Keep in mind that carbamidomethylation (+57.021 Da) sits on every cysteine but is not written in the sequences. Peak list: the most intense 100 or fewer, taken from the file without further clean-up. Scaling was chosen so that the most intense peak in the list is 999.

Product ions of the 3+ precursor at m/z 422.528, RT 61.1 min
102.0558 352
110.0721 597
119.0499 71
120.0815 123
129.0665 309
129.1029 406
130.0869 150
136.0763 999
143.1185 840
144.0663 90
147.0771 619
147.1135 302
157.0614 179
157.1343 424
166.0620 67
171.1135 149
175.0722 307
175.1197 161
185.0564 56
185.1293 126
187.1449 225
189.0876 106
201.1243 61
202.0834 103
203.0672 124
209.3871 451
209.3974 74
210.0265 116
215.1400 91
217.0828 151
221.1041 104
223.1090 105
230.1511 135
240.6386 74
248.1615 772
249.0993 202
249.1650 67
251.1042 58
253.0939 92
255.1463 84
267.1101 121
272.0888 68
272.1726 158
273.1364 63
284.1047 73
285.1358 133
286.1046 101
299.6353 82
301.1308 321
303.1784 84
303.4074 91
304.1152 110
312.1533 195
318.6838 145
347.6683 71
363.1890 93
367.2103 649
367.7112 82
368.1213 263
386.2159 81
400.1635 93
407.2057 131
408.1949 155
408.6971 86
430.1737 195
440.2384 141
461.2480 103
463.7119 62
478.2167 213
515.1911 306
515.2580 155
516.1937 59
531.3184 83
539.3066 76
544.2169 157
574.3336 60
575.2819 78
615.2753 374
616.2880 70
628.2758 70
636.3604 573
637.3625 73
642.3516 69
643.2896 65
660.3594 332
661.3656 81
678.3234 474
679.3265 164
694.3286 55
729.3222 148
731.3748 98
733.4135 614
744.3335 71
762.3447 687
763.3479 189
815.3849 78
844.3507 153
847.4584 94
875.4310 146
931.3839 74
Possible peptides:
1) SSDTIFHDDTK (confidence 99%)
PTMs: none
Monoisotopic mass: 1264.5572 Da
Protein match: Small ribosomal subunit protein uS7m (mRpS7, Q9VKX4)
Organism: Drosophila melanogaster
Order not fixed by the main ion series: D3-T4
Peak assignments: imm(H) at 110.0721; imm(F) at 120.0815; y1-H2O+ at 129.1029; y1-NH3+ at 130.0869; a2+ at 147.0771; y1+ at 147.1135; b2-H2O+ at 157.0614; b2+ at 175.0722; y2-H2O+ at 230.1511; y2+ at 248.1615; y2+ isotope at 249.1650; b3-H2O+ at 272.0888; SDT-H2O internal at 286.1046; SDT internal at 304.1152; y3+ at 363.1890; HDD internal at 368.1213; FHD internal at 400.1635; y4+ at 478.2167; FHDD internal at 515.1911; FHDD internal isotope at 516.1937; y5+ at 615.2753; y6-H2O+ at 744.3335; y6+ at 762.3447; y6+ isotope at 763.3479; y7+ at 875.4310
Probably mixed in: GLYSNPPVHGAR, 3+, precursor 423.22. Ions: b2+ at 171.1135; y1+ at 175.1197; y3+ at 303.1784; y4+ at 440.2384; y5+ at 539.3066; y6+ at 636.3604; y7+ at 733.4135; y8+ at 847.4584

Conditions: The sample under study is from Drosophila melanogaster. Digestion was done with trypsin. Ion dissociation was performed by HCD.